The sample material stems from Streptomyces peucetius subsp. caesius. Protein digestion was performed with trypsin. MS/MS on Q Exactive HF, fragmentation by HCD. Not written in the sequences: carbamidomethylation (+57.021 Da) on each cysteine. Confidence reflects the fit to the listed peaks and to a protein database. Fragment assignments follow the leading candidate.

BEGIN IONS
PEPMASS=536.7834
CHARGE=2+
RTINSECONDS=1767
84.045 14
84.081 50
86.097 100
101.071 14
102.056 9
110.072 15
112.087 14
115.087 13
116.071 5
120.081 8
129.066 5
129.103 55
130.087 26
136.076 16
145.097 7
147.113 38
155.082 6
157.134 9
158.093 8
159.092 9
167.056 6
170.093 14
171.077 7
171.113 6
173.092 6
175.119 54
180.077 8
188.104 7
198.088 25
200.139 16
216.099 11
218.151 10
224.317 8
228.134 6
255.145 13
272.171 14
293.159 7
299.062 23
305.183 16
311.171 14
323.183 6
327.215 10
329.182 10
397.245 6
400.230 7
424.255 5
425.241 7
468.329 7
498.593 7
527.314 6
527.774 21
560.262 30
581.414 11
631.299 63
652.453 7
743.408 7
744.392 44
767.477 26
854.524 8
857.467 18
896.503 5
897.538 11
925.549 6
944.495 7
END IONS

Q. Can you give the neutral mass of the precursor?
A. From (m/z − 1.00728) × 2 we get 1071.552 Da.

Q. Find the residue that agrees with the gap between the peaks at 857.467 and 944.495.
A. The gap is 87.028, which matches serine (S), residue mass 87.032.

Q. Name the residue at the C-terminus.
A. R = arginine.

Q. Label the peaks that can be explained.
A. {"imm. L/I": 86.10, "y5": 631.30, "y1": 175.12, "y4": 560.26, "b2-H2O": 198.09, "precursor-H2O++": 527.77, "y7": 857.47, "y2": 272.17, "a1": 101.07, "imm. Q-NH3": 84.05, "b3-H2O": 311.17, "imm. R-NH3": 112.09, "y2-NH3": 255.15, "b2": 216.10, "b3": 329.18, "y1-NH3": 158.09, "a2": 188.10, "y8": 944.50, "b4-NH3": 425.24, "y3": 400.23, "b4-H2O": 424.26}

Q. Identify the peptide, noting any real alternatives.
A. QSLLACQPR
Match confidence: firm
Probably mixed in: RVVLLADSAK (2+), giving y1 147.11, y2 218.15, y3 305.18, b4 468.33, b5 581.41, b6 652.45, b7 767.48, b9 925.55